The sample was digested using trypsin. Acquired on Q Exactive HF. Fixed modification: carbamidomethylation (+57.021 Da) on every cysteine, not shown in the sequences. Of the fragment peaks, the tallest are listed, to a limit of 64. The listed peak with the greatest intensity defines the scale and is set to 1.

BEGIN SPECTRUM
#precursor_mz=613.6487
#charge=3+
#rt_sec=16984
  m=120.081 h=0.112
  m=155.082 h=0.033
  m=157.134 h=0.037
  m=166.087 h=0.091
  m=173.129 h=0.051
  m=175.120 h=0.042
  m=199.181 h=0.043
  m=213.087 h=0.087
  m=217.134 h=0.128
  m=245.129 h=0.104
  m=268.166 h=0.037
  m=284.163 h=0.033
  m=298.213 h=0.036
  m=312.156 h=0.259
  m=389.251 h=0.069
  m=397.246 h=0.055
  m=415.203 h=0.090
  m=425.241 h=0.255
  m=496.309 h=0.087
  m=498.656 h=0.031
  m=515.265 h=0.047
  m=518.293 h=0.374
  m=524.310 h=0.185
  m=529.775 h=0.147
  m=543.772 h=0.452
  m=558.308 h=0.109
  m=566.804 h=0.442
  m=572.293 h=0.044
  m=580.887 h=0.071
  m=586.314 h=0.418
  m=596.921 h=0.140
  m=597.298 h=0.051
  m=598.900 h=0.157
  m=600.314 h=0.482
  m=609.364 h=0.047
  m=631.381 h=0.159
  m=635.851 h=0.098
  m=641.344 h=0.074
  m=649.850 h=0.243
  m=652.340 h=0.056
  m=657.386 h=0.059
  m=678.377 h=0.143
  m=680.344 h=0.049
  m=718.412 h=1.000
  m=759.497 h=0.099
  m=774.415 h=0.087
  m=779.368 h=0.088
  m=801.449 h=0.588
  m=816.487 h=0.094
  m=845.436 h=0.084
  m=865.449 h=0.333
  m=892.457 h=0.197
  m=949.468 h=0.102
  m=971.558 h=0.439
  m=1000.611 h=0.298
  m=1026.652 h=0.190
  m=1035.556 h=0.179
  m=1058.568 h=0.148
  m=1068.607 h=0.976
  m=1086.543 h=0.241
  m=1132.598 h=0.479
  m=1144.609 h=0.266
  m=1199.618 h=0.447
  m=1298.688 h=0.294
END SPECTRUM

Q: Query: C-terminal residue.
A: F = phenylalanine.

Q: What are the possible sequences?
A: GPSSEALHIGHLVPFMF [99%]

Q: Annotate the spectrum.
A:
ion	m/z
imm(F)	120.081
b2	155.082
y1	166.087
b11++	543.772
b12++	600.314
b13++	649.850
b8	779.368
b9	892.457
b10	949.468
b11	1086.543
b12	1199.618
b13	1298.688

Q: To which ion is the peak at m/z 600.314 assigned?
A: The signal at m/z 600.314 is annotated b12++: the first 12 residues (GPSSEALHIGHL), charge 2+.

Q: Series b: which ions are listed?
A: b2, b8, b9, b10, b11, b12 and b13.